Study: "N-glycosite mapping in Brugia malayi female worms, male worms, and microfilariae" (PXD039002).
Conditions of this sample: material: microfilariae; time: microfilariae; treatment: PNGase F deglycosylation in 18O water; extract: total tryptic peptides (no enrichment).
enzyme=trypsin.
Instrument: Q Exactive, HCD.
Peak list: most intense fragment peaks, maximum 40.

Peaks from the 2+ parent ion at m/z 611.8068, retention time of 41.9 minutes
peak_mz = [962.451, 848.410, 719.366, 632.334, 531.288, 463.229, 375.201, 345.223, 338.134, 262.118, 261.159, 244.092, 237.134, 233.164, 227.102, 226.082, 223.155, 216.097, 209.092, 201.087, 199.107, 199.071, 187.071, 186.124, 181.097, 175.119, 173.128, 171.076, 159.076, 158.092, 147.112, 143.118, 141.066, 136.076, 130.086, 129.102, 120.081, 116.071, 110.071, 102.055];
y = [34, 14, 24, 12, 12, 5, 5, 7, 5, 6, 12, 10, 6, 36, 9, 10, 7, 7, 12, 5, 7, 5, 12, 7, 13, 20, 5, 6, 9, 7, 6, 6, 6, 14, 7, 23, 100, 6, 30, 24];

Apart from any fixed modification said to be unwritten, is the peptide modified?
None to report.

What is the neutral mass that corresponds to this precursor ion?
Subtract 1.00728 from the m/z and multiply the result by 2: 1221.599 Da.

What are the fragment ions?
175.119	y1 +R
345.223	y3 +AV
531.288	y5 +GE
632.334	y6 +T
719.366	y7 +S
848.410	y8 +E
962.451	y9 +N
261.159	b2 +LF
375.201	b3 +N
158.092	y1-NH3
233.164	a2
141.066	TG-H2O internal
159.076	TG internal
187.071	GE internal
201.087	EA internal
216.097	NE-CO internal
226.082	NE-H2O internal
244.092	NE internal
262.118	FN internal
102.055	imm(E)
120.081	imm(F)

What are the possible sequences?
LFNESTGEAVR, 0.99

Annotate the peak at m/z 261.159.
Ion b2 is the peak at m/z 261.159: the first 2 residues (LF), charge 1+.